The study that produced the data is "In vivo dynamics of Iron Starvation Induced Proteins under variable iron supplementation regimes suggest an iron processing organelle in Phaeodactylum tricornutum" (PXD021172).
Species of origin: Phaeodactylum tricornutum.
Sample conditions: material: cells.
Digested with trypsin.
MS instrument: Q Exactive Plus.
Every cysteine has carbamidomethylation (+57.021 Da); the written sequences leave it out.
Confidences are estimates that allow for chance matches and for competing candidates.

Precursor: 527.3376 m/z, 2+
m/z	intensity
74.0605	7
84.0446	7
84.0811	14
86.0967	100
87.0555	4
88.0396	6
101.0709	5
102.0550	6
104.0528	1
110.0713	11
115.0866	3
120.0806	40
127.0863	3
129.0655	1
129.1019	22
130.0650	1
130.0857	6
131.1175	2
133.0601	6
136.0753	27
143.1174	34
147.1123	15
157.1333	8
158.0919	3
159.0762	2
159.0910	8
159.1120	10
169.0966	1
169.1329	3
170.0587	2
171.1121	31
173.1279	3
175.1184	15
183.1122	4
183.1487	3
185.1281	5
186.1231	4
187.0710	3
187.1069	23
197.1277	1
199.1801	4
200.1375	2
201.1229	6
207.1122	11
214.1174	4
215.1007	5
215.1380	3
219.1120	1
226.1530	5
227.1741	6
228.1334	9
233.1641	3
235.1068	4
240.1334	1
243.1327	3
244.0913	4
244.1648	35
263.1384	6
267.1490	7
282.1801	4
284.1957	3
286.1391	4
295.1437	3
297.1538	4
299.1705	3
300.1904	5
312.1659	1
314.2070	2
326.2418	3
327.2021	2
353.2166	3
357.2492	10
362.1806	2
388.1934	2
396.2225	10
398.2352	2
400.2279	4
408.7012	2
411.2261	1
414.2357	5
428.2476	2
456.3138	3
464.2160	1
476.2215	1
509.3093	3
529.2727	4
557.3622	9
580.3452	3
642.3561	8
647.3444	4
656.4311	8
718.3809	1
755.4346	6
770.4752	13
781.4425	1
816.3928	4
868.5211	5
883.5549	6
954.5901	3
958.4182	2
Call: VALNVTVLPK
Certainty: high, 99%
Molecular formula: C49H88N12O13 | Theoretical neutral mass: 1052.6594 Da | Precursor error: +1.2 ppm | Backbone bonds with an ion: 9 of 9 | Source protein: CSD domain-containing protein (PHATRDRAFT_46078, B7FZZ4) | Taxon: Phaeodactylum tricornutum | Residues whose order the peaks leave open: none
What each peak is:
147.1123  y1 +K
244.1648  y2 +P
357.2492  y3 +L
456.3138  y4 +V
557.3622  y5 +T
656.4311  y6 +V
770.4752  y7 +N
883.5549  y8 +L
954.5901  y9 +A
171.1121  b2 +VA
284.1957  b3 +L
398.2352  b4 +N
129.1019  y1-18
130.0857  y1-17
226.1530  y2-18
580.3452  b6-18
143.1174  a2
282.1801  VTV-18 internal
299.1705  ALN internal
300.1904  VTV internal
314.2070  TVL internal
327.2021  LNV internal
414.2357  NVTV internal
428.2476  LNVT internal
74.0605  immonium T
84.0811  immonium K-17
86.0967  immonium L/I
87.0555  immonium N